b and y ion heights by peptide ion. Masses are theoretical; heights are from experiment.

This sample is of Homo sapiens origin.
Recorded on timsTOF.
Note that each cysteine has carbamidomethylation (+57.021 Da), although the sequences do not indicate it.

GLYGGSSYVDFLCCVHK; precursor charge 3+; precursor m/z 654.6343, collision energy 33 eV
```text
* 543.27 -> 100 y4
* 589.28 -> 71 y9 2+
* 670.81 -> 47 y10 2+
* 703.30 -> 98 y5
* 786.35 -> 64 y13 2+
* 814.86 -> 59 y14 2+
* 816.39 -> 36 y6
* 963.45 -> 39 y7
* 1078.48 -> 24 y8
* 1177.55 -> 17 y9
```

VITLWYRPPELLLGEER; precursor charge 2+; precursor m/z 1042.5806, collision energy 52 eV
```text
* 304.16 -> 100 y2
* 829.48 -> 23 y7
* 932.54 -> 94 b7
* 958.52 -> 26 y8
* 1152.63 -> 52 y10
* 1255.68 -> 19 b10
```

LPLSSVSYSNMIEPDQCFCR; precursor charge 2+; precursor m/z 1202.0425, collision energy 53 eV
```text
* 597.36 -> 57 b6
* 642.25 -> 35 y4
* 684.39 -> 85 b7
* 847.46 -> 100 b8
* 885.33 -> 27 y6
* 982.39 -> 94 y7
* 1111.43 -> 37 y8
* 1224.51 -> 11 y9
* 1292.66 -> 27 b12
```

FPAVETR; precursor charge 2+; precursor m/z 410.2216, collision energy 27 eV
```text
* 276.17 -> 17 y2
* 316.17 -> 20 b3
* 405.21 -> 29 y3
* 415.23 -> 11 b4
* 504.28 -> 41 y4
* 575.31 -> 100 y5
* 672.37 -> 30 y6
```

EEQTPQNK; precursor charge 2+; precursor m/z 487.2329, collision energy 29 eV
```text
* 261.16 -> 98 y2
* 387.15 -> 90 b3
* 389.21 -> 62 y3
* 486.27 -> 100 y4
* 587.31 -> 48 y5
* 715.37 -> 77 y6
* 844.42 -> 54 y7
```

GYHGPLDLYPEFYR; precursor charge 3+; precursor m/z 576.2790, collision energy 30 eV
```text
* 415.17 -> 16 b4
* 485.25 -> 35 y3
* 614.29 -> 59 y4
* 695.33 -> 20 b12 2+
* 711.35 -> 27 y5
* 740.34 -> 71 b7
* 853.42 -> 100 b8
* 1016.48 -> 20 b9
```

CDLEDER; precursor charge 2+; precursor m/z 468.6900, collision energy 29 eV
```text
* 276.06 -> 27 b2
* 304.16 -> 92 y2
* 389.15 -> 17 b3
* 419.19 -> 25 y3
* 518.19 -> 19 b4
* 548.23 -> 58 y4
* 633.22 -> 10 b5
* 661.32 -> 100 y5
* 762.26 -> 5 b6
* 776.34 -> 72 y6
```

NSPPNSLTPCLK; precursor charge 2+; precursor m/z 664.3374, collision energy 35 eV
```text
* 396.19 -> 91 b4
* 420.23 -> 100 y3
* 517.28 -> 57 y4
* 618.33 -> 88 y5
* 731.41 -> 65 y6
* 811.39 -> 70 b8
* 818.44 -> 31 y7
* 932.49 -> 52 y8
* 1029.54 -> 29 y9
* 1126.59 -> 50 y10
```

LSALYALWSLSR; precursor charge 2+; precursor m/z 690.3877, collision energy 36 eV
```text
* 262.15 -> 62 y2
* 385.24 -> 16 b4
* 462.27 -> 40 y4
* 648.35 -> 49 y5
* 761.43 -> 100 y6
* 832.47 -> 68 y7
* 995.53 -> 72 y8
* 1108.61 -> 44 y9
* 1179.65 -> 19 y10
* 1266.68 -> 24 y11
```

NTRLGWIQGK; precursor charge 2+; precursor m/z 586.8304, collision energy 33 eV
```text
* 332.19 -> 26 y3
* 372.20 -> 11 b3
* 485.28 -> 3 b4
* 542.30 -> 12 b5
* 631.36 -> 20 y5
* 688.38 -> 100 y6
* 728.38 -> 14 b6
* 801.46 -> 34 y7
* 841.47 -> 14 b7
```

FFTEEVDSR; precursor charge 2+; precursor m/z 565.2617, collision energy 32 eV
```text
* 262.15 -> 31 y2
* 295.14 -> 100 b2
* 377.18 -> 48 y3
* 396.19 -> 11 b3
* 476.25 -> 43 y4
* 605.29 -> 31 y5
* 734.33 -> 22 y6
* 835.38 -> 58 y7
* 982.45 -> 52 y8
```